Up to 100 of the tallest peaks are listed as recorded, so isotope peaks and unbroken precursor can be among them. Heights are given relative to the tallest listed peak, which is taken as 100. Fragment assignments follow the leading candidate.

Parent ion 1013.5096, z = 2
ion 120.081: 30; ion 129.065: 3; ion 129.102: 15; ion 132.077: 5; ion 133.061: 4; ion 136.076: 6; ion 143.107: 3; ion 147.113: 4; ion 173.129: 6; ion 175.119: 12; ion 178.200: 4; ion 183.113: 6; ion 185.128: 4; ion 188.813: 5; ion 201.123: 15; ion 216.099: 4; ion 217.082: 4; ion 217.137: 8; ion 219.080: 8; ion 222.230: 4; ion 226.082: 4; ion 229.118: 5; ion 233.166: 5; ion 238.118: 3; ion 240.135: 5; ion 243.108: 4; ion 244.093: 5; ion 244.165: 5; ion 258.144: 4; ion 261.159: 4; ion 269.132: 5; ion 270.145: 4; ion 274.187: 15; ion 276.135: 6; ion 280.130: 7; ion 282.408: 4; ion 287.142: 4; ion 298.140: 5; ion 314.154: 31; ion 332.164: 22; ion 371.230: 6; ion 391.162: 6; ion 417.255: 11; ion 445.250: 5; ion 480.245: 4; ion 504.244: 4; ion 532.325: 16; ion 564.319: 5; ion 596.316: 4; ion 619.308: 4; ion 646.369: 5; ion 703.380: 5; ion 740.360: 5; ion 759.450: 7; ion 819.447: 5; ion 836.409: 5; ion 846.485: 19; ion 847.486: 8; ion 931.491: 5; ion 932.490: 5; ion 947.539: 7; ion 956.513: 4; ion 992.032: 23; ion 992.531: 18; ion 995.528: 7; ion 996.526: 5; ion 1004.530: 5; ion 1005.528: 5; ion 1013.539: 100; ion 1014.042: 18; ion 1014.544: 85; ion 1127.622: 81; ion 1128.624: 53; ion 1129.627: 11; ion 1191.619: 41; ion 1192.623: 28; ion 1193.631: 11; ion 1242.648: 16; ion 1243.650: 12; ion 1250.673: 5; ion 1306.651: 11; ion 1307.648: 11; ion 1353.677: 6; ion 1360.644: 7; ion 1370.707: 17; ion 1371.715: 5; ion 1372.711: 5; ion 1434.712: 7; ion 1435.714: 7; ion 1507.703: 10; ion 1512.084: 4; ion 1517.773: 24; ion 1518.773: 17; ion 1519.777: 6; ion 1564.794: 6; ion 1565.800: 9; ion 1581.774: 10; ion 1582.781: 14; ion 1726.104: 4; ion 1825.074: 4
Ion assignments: 175.119 (y1+), 532.325 (y4+), 646.369 (y5+), 759.450 (y6+), 846.485 (y7+), 947.539 (y8+), 1191.619 (y10+), 596.316 (y10++), 1306.651 (y11+), 1434.712 (y12+), 1581.774 (y13+), 201.123 (b2+), 332.164 (b3+), 445.250 (b4+), 1127.622 (y10-CH4SO+), 564.319 (y10-CH4SO++), 1242.648 (y11-CH4SO+), 1370.707 (y12-CH4SO+), 1517.773 (y13-CH4SO+), 183.113 (b2-H2O+), 314.154 (b3-H2O+), 173.129 (a2+), 417.255 (a4+), 391.162 (internal FQD), 504.244 (internal IFQD), 120.081 (immonium F), 847.486 (y7+ isotope), 1128.624 (y10-CH4SO+ isotope), 1129.627 (y10-CH4SO+ 2nd isotope), 1192.623 (y10+ isotope), 1193.631 (y10+ 2nd isotope), 1243.650 (y11-CH4SO+ isotope), 1307.648 (y11+ isotope), 1371.715 (y12-CH4SO+ isotope), 1372.711 (y12-CH4SO+ 2nd isotope), 1435.714 (y12+ isotope), 1518.773 (y13-CH4SO+ isotope), 1519.777 (y13-CH4SO+ 2nd isotope), 1582.781 (y13+ isotope)
Best match: ISMIFQDPM[+15.9949]TSLNPFLR, 99%
Explained intensity: 53%; Neutral mass: 2025.005 Da

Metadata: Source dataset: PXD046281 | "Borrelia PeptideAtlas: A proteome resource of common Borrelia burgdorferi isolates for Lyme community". The sample was sourced from Borreliella burgdorferi. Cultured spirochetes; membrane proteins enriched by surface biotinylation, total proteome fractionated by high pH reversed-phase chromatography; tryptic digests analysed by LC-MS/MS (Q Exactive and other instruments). The sample: run type: fraction series; strain: B31-5A4; extract: total proteome, high pH reversed-phase fractionation; fraction: fraction 2.